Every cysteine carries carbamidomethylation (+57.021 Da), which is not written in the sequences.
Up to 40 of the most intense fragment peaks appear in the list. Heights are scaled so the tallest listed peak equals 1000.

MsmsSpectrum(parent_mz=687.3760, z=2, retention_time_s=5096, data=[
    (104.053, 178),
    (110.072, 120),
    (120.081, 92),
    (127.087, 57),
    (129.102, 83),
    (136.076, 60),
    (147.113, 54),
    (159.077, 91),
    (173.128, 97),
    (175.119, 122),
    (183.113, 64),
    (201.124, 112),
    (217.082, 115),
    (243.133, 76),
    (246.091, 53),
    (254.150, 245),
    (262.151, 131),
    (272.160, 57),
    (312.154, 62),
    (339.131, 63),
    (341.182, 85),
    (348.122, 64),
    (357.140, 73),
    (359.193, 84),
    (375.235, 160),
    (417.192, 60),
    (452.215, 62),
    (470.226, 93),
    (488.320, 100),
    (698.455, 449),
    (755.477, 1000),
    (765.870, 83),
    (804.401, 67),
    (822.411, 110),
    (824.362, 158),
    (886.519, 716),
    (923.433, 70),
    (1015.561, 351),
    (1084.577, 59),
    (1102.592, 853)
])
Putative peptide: ASISEMGPLLLSR
Confidence in the match: firm
Also possible: none found
PTMs: none
Formula: C59H104N16O19S
Monoisotopic mass: 1372.7384 Da
Precursor mass error: -0.7 ppm
Explained intensity: 79%
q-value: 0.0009
Observed mass: 1372.737 Da
Residues whose order the peaks leave open: A1-S2, P8-L9
Peaks accounted for: {"175.119": "y1", "262.151": "y2", "375.235": "y3", "488.320": "y4", "698.455": "y6", "755.477": "y7", "886.519": "y8", "1015.561": "y9", "1102.592": "y10", "159.077": "b2", "272.160": "b3", "359.193": "b4", "1084.577": "y10-H2O", "254.150": "b3-H2O", "341.182": "b4-H2O", "470.226": "b5-H2O", "173.128": "int(SI-CO)", "183.113": "int(SI-H2O)", "201.124": "int(SI)", "217.082": "int(SE)", "348.122": "int(SEM)", "104.053": "imm M"}

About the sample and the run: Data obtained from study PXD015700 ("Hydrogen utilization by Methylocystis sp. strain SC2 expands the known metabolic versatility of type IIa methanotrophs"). Derived from Methylocystis hydrogenophila. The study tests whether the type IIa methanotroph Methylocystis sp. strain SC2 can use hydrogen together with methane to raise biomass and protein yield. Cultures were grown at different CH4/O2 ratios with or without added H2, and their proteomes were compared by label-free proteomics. Sample details: strain: SC2; material: cells. The digest was prepared with trypsin. The mass spectrometer was Q Exactive.